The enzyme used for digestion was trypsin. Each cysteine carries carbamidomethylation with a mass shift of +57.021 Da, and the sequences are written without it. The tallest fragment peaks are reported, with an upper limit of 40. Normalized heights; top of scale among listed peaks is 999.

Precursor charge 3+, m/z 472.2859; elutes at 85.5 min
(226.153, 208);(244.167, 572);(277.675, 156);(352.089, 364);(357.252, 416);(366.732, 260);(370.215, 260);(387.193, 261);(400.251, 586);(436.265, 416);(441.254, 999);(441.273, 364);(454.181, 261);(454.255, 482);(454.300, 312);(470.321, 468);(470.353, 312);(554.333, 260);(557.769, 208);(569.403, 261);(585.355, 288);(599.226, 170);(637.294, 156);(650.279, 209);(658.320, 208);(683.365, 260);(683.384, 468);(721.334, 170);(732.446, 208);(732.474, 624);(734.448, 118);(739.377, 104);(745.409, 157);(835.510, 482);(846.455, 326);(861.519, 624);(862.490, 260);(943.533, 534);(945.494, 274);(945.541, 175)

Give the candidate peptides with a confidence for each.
{"RVNAIEYVIIPK": "99%"}

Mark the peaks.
{"y2-H2O": 226.15, "y2": 244.17, "b5^2": 277.68, "y3": 357.25, "y6^2": 366.73, "b3": 370.22, "b4": 441.25, "b5": 554.33, "y5": 569.40, "b6": 683.38, "y6": 732.47, "b7": 846.46, "y7": 861.52}

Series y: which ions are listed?
y2, y3, y5, y6 and y7.

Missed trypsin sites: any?
1, on the C-terminal side of R1.

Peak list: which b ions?
b3, b4, b5, b6 and b7.